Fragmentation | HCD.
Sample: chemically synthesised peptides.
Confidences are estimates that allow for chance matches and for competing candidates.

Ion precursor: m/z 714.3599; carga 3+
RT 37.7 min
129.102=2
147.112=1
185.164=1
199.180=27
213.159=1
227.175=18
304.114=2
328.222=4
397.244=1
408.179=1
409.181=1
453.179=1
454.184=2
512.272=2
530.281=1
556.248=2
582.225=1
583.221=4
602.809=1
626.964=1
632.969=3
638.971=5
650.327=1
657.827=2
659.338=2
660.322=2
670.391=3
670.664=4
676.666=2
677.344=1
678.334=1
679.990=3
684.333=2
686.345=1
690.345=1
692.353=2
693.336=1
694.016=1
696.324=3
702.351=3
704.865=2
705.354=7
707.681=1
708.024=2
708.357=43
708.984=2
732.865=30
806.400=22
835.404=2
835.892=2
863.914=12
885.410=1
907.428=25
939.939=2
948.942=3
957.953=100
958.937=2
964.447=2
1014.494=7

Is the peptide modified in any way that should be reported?
Yes. Reportable: carbamidomethylation on C12.

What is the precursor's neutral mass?
2140.058 Da, the result of (m/z minus 1.00728) times 3.

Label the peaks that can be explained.
y1 +K (147.112); y10²⁺ (602.809); y11²⁺ +Y (684.333); y12²⁺ +P (732.865); y13²⁺ +F (806.400); y14²⁺ +D (863.914); y15²⁺ +S (907.428); y16²⁺ +T (957.953); y16³⁺ (638.971); y17²⁺ +L (1014.494); y17³⁺ (676.666); b2 +LL (227.175); b3 +T (328.222); b5 +SD (530.281); b6 +F (677.344); y1-H2O (129.102); y16-H2O²⁺ (948.942); b4-H2O (397.244); b5-H2O (512.272); b6-H2O (659.338); b16-NH3²⁺ (939.939); a2 (199.180); parent-H2O³⁺ (708.357); int(TSD) (304.114)

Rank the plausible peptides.
LLTSDFPYGRSC[+57.0215]QIEQVK [0.99]